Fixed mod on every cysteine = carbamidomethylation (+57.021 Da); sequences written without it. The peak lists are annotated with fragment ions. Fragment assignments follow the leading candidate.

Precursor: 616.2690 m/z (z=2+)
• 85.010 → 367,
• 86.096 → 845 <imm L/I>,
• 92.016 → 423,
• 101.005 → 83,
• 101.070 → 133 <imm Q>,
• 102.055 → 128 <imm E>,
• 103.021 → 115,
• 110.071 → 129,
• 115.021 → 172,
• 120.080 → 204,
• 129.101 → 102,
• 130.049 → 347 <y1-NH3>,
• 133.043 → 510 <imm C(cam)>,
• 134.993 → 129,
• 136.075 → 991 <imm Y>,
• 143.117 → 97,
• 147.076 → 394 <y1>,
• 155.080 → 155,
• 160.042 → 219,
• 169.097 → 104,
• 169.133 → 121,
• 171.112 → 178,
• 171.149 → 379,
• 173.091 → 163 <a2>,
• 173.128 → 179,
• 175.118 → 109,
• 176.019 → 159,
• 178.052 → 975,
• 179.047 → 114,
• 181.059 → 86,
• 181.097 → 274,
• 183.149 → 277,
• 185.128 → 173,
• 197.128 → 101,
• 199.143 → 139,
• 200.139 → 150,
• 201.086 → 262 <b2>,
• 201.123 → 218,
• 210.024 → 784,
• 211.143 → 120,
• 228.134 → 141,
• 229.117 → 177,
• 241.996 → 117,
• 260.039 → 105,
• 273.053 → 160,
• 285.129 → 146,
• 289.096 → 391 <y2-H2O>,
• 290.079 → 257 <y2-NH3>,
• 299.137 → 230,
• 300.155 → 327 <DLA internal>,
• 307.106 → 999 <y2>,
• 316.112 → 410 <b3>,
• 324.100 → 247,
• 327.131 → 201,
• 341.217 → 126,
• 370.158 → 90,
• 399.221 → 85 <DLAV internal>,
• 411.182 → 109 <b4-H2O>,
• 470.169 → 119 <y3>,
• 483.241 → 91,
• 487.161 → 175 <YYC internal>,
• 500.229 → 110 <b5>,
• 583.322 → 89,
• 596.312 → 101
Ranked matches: {"AEDLAVYYCQ": "99%"}
Mods: only the fixed ones; Chemical formula: C54H78N12O19S; Calculated monoisotopic mass: 1230.5227 Da; Precursor error: +0.6 ppm; Cleavages seen: 6 of 9; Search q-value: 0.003; Precursor neutral mass: 1230.523 Da; Stretches of unproven order: A1-E2, L4-A5, V6-Y7

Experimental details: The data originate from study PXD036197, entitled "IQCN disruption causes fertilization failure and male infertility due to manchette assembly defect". Sample source (organism): Mus musculus. The digest was prepared with trypsin. Data were collected on Q Exactive HF. Fragment m/z values are singly charged equivalents where a charge could be assigned, and as recorded otherwise.